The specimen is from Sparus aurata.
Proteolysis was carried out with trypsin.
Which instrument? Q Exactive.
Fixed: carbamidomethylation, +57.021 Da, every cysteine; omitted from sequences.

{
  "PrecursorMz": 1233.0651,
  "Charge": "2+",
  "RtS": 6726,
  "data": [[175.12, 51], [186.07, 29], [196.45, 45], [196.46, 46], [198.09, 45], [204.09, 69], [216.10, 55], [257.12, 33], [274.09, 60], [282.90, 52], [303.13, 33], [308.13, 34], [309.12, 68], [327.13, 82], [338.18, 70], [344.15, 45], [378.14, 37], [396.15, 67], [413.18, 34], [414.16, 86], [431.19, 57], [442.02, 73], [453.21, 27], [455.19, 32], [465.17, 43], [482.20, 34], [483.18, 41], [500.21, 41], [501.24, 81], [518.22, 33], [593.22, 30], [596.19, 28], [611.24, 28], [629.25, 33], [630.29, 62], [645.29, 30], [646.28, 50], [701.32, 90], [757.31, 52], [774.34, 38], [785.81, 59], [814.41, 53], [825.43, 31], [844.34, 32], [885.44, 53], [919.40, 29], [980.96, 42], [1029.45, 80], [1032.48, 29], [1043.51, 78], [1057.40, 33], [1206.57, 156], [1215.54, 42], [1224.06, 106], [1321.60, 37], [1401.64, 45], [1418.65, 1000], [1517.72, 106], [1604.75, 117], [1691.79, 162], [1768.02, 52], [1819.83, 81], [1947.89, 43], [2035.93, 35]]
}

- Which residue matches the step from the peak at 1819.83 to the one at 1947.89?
  The observed gap, 128.06, agrees with the residue mass of glutamine (Q), 128.06.

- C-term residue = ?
  Arginine (R)

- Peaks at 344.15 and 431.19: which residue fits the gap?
  For a gap of 87.04, the match is serine (S), with residue mass 87.03.

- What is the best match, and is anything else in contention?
  QSQSSQQSSVPDYSAALAEYYR [near certain, 99%]

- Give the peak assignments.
  1418.65 (y12); 1691.79 (y15); 1206.57 (y10); 1604.75 (y14); 1517.72 (y13); 1224.06 (parent-18^2); 701.32 (y5); 414.16 (b4-17); 327.13 (b3-17); 1819.83 (y16); 501.24 (y3); 1029.45 (b10-18); 1043.51 (y9); 338.18 (y2); 630.29 (y4); 431.19 (b4); 216.10 (b2); 814.41 (y6); 885.44 (y7); 757.31 (b7-17); 175.12 (y1); 646.28 (b6); 198.09 (b2-18); 344.15 (b3); 1401.64 (y12-17); 1947.89 (y17); 500.21 (b5-18); 774.34 (b7); 1321.60 (y11); 413.18 (b4-18); 629.25 (b6-17); 518.22 (b5); 257.12 (internal-QQ); 303.13 (internal-SQS); 844.34 (b8-17)

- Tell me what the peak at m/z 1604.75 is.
  m/z 1604.75, ion y14, the last 14 residues (SVPDYSAALAEYYR), charge 1+.